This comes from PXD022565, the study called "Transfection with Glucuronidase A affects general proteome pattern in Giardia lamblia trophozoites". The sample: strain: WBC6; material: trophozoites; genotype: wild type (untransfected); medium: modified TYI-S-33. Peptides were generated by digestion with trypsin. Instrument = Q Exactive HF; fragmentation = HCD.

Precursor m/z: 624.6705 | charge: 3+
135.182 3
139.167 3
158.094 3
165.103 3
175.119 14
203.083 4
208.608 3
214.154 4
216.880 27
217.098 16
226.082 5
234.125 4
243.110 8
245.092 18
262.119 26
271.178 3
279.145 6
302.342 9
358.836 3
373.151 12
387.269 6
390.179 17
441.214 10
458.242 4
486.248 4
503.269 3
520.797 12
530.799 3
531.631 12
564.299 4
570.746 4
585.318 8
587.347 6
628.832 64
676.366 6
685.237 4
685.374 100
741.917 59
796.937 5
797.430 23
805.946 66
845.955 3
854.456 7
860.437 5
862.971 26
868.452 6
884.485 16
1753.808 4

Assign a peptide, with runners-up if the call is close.
FNQLLSERPAEAEVLR, very strong

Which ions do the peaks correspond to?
{"158.094": "y1-NH3", "175.119": "y1", "234.125": "a2", "243.110": "internal NQ", "245.092": "b2-NH3", "262.119": "b2", "271.178": "y2-NH3", "373.151": "b3-NH3", "387.269": "y3", "390.179": "b3", "486.248": "b8-NH3++", "503.269": "b4", "520.797": "y9++", "585.318": "y10++", "587.347": "y5", "628.832": "y11++", "676.366": "y12-H2O++", "685.374": "y12++", "741.917": "y13++", "796.937": "y14-H2O++", "797.430": "y14-NH3++", "805.946": "y14++", "854.456": "y15-NH3++", "862.971": "y15++", "884.485": "y8"}

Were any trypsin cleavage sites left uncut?
None.

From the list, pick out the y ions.
y1, y3, y5, y8, y9, y10, y11, y12, y13, y14 and y15.

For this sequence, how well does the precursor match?
The m/z calculates to 624.6706, so the error is -0.2 ppm.

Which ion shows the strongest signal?
The peak at m/z 685.374 is y12++: the last 12 residues (LSERPAEAEVLR), charge 2+.